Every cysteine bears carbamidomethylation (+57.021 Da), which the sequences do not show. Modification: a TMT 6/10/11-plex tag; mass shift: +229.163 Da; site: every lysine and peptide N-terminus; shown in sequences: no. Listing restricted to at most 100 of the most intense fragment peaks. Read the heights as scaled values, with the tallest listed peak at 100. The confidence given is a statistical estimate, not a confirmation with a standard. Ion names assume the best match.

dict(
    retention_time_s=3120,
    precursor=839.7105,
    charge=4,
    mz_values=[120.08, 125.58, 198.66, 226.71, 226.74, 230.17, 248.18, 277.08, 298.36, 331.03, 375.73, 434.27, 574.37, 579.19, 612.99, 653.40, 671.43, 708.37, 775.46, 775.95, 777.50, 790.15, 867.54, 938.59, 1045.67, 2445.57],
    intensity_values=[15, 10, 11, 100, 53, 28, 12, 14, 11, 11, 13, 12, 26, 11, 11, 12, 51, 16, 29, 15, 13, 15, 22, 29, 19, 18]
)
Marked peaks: {"b4": 671.43, "y11++": 775.46, "b7": 938.59, "intact tag": 230.17, "y3": 574.37, "b6": 867.54, "y6": 1045.67, "F immonium": 120.08, "b4-H2O": 653.40}
ID: INLTPVALM(ox)EATCFANTAFGGKPTK
How sure: good, 90%
Alternatives: none in contention
PTMs: oxidation on M9 | Calculated mass: 3354.8288 Da | Error: -4.7 ppm | Measured neutral mass: 3354.813 Da | Order not fixed by the main ion series: I1-T4, P5-V6, L8-F14, A15-F19, G20-K22, P23-K25

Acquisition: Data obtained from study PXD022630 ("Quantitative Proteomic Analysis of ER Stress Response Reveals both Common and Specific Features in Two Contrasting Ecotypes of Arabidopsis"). Sample source (organism): Arabidopsis thaliana. Experimental condition: material: whole seedlings. Peptides were generated by digestion with trypsin. Instrument: Q Exactive, HCD.